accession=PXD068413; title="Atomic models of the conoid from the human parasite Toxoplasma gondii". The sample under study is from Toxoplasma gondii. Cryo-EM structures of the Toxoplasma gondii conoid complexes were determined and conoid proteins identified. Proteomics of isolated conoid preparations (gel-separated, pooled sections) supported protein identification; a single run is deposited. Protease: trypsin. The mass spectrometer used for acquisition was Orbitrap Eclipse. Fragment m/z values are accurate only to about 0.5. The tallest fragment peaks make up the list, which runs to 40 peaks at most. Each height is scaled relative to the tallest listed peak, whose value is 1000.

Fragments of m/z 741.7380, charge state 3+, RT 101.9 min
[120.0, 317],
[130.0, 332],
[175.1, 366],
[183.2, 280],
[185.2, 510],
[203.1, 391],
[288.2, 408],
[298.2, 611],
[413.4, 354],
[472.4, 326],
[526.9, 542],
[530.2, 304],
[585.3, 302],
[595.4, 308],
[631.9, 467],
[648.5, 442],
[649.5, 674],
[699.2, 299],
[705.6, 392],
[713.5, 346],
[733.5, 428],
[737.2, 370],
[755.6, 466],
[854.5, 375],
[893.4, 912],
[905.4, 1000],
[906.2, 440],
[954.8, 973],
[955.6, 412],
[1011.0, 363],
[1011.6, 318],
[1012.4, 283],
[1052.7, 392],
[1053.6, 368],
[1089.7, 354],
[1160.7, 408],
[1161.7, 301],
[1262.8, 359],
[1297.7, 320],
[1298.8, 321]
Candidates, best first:
  TTLVDALLVHAAELQSASDLR [99%]
Error: +0.7 ppm; Share of listed intensity explained: 50%; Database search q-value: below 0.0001; Protein: Elongation factor Tu GTP binding domain-containing protein (TGME49_301380, A0A125YL12); Protein positions: 537-557; Organism: Toxoplasma gondii; Neutral mass: 2222.192 Da
Fragment annotation:
[120.0, 317] = ?,
[130.0, 332] = ?,
[175.1, 366] = y1 or a2,
[183.2, 280] = ?,
[185.2, 510] = b2-H2O,
[203.1, 391] = b2,
[288.2, 408] = y2,
[298.2, 611] = b3-H2O,
[413.4, 354] = ?,
[472.4, 326] = ?,
[526.9, 542] = ?,
[530.2, 304] = b5,
[585.3, 302] = ?,
[595.4, 308] = ?,
[631.9, 467] = ?,
[648.5, 442] = y6,
[649.5, 674] = y12++,
[699.2, 299] = y13++,
[705.6, 392] = ?,
[713.5, 346] = ?,
[733.5, 428] = ?,
[737.2, 370] = ?,
[755.6, 466] = y14++,
[854.5, 375] = ?,
[893.4, 912] = ?,
[905.4, 1000] = y17++,
[906.2, 440] = ?,
[954.8, 973] = y18++,
[955.6, 412] = ?,
[1011.0, 363] = y19++,
[1011.6, 318] = ?,
[1012.4, 283] = ?,
[1052.7, 392] = ?,
[1053.6, 368] = ?,
[1089.7, 354] = y10,
[1160.7, 408] = y11,
[1161.7, 301] = y11 13C,
[1262.8, 359] = ?,
[1297.7, 320] = y12,
[1298.8, 321] = y12 13C